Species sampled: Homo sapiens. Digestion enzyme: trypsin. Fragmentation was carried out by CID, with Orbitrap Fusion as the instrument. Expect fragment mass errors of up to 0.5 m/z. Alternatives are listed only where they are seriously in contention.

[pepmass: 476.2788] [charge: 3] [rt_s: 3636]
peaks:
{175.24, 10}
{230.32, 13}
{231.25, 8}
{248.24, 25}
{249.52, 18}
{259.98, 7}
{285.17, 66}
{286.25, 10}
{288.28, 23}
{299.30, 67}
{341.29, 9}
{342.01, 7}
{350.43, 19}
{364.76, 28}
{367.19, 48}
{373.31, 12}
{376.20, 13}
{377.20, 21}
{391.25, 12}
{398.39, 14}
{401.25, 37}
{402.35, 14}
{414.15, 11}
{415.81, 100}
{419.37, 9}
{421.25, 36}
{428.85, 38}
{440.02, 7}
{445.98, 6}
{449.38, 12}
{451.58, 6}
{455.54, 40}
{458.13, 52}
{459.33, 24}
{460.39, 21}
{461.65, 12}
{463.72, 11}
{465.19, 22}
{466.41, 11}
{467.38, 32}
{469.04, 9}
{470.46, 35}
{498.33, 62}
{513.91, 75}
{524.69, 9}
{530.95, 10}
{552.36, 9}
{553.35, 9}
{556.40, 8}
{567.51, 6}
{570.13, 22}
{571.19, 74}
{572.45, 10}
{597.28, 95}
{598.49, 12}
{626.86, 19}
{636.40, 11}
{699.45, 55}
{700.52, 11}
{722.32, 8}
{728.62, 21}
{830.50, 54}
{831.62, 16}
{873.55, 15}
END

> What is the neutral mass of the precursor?
1425.815 Da, from (m/z − 1.00728) × 3.

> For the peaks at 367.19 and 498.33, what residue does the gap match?
Observed 131.14, residue mass 131.04, matched to methionine (M).

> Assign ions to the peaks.
175.24 -> y1 +R, 288.28 -> y2 +L, 401.25 -> y3 +L, 571.19 -> y4 +K[+42.0106], 699.45 -> y5 +Q, 350.43 -> y5++, 830.50 -> y6 +M, 415.81 -> y6++, 465.19 -> y7++ +V, 530.95 -> y8++ +M, 367.19 -> b1 +[+229.1629]-H, 498.33 -> b2 +M, 597.28 -> b3 +V, 299.30 -> b3++, 364.76 -> b4++ +M, 428.85 -> b5++ +Q, 513.91 -> b6++ +K[+42.0106], 626.86 -> b8++ +LL, 402.35 -> y3 13C, 700.52 -> y5 13C, 831.62 -> y6 13C

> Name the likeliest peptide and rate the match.
1) [+229.1629]-HMVMQK[+42.0106]LLR: firm

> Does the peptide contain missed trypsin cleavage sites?
There are none.

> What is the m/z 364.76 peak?
m/z 364.76 is b4++: the first 4 residues (HMVM), charge 2+.

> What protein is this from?
Poly(U)-binding-splicing factor PUF60 (PUF60, Q9UHX1), residues 449 to 457.